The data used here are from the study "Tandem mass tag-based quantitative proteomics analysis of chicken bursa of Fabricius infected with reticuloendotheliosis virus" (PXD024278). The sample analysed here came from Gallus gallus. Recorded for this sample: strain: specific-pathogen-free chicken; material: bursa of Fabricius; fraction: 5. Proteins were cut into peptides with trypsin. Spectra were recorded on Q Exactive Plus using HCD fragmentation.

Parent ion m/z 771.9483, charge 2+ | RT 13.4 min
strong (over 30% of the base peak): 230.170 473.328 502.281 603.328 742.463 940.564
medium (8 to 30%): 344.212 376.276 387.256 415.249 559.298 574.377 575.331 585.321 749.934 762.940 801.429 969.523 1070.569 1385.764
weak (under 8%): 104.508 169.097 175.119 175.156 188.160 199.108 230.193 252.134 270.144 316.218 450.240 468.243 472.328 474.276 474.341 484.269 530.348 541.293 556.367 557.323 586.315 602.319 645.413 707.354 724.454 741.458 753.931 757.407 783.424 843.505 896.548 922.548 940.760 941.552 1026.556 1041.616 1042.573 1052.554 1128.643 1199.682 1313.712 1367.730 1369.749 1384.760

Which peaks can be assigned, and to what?
ion	m/z
y1	376.276
y2	473.328
y3	574.377
y4	645.413
y5	742.463
y6	843.505
y7	940.564
y8	1041.616
y9	1128.643
y10	1199.682
b1	344.212
b2	415.249
b3	502.281
b4	603.328
b6	801.429
b8	969.523
b9	1070.569
y3-H2O	556.367
y5-H2O	724.454
y7-H2O	922.548
b3-H2O	484.269
b4-H2O	585.321
b6-H2O	783.424
b9-H2O	1052.554
a1	316.218
a2	387.256
a4	575.331
a9	1042.573
precursor-H2O++	762.940
int. PA	169.097
int. TP	199.108
int. TPA-H2O	252.134
int. TPA	270.144
int. PTPAT	468.243
whole tag	230.170

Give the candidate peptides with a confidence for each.
[TMT6plex]-NASTPTPATPK[TMT6plex]
Match probability: 0.99
Alternatives: n/a

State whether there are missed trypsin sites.
Count: 0.

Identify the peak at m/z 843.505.
At m/z 843.505 the ion is y6, which denotes the last 6 residues (TPATPK), charge 1+.